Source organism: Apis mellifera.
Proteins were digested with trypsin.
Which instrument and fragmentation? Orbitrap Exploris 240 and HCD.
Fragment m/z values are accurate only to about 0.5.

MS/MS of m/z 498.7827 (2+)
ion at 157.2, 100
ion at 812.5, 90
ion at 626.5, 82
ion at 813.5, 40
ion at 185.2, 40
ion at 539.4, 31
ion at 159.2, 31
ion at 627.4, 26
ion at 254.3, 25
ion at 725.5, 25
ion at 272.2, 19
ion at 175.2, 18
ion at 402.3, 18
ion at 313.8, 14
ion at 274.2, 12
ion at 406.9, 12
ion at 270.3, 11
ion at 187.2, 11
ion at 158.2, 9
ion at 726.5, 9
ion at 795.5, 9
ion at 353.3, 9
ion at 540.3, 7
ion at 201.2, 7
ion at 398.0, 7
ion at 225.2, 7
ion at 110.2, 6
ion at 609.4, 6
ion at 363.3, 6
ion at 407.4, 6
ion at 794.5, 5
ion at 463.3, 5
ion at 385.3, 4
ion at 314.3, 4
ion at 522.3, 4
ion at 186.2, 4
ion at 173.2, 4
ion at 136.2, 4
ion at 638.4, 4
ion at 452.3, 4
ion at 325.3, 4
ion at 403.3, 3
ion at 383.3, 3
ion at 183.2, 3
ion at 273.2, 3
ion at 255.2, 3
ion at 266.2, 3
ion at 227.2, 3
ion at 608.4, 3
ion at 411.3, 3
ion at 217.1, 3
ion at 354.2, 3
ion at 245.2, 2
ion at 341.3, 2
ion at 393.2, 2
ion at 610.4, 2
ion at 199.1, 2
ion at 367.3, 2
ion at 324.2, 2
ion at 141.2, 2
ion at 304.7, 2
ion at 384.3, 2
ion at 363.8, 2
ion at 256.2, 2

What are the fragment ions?
110.2	imm. H
157.2	a2
175.2	y1
185.2	b2
254.3	b3-H2O
270.3	y4^2
272.2	b3
274.2	y2
313.8	y5^2
353.3	b4-H2O
354.2	b4-H2O M+1
363.3	y6^2
385.3	y3-NH3
402.3	y3
403.3	y3 M+1
406.9	y7^2
463.3	y8^2
522.3	y4-NH3
539.4	y4
540.3	y4 M+1
608.4	y5-H2O
609.4	y5-NH3
610.4	y5-NH3 M+1
626.5	y5
627.4	y5 M+1
725.5	y6
726.5	y6 M+1
795.5	y7-NH3
812.5	y7
813.5	y7 M+1

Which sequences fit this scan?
{"ALSVSHQVR": "99%"}

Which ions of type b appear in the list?
b2 and b3.